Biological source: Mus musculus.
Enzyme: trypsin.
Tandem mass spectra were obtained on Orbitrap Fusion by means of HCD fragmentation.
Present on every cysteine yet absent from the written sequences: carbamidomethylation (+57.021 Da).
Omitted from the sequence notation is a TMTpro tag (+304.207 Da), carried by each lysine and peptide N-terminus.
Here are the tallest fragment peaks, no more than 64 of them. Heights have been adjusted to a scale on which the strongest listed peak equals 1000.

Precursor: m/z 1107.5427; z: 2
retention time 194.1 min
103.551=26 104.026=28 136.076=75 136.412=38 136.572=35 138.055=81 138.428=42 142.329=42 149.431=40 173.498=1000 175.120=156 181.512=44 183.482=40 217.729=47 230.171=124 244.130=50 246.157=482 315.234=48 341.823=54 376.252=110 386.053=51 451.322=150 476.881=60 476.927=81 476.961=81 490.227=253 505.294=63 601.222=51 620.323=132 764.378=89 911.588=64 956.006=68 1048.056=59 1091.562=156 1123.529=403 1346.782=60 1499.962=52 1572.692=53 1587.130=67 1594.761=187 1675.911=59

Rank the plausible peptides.
AEDGSVIDYELIDQ(deam)DAR, probability 98%

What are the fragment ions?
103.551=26 [n/a] 104.026=28 [n/a] 136.076=75 [Imm-Y] 136.412=38 [n/a] 136.572=35 [n/a] 138.055=81 [n/a] 138.428=42 [n/a] 142.329=42 [n/a] 149.431=40 [n/a] 173.498=1000 [n/a] 175.120=156 [y1] 181.512=44 [n/a] 183.482=40 [n/a] 217.729=47 [n/a] 230.171=124 [n/a] 244.130=50 [int GSV] 246.157=482 [y2] 315.234=48 [n/a] 341.823=54 [n/a] 376.252=110 [b1] 386.053=51 [n/a] 451.322=150 [n/a] 476.881=60 [n/a] 476.927=81 [n/a] 476.961=81 [n/a] 490.227=253 [y4] 505.294=63 [b2] 601.222=51 [n/a] 620.323=132 [b3] 764.378=89 [b5] 911.588=64 [n/a] 956.006=68 [n/a] 1048.056=59 [n/a] 1091.562=156 [b8] 1123.529=403 [y9] 1346.782=60 [n/a] 1499.962=52 [n/a] 1572.692=53 [n/a] 1587.130=67 [n/a] 1594.761=187 [y14] 1675.911=59 [n/a]

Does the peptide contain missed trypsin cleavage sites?
The peptide contains none.

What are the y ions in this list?
y1, y2, y4, y9 and y14.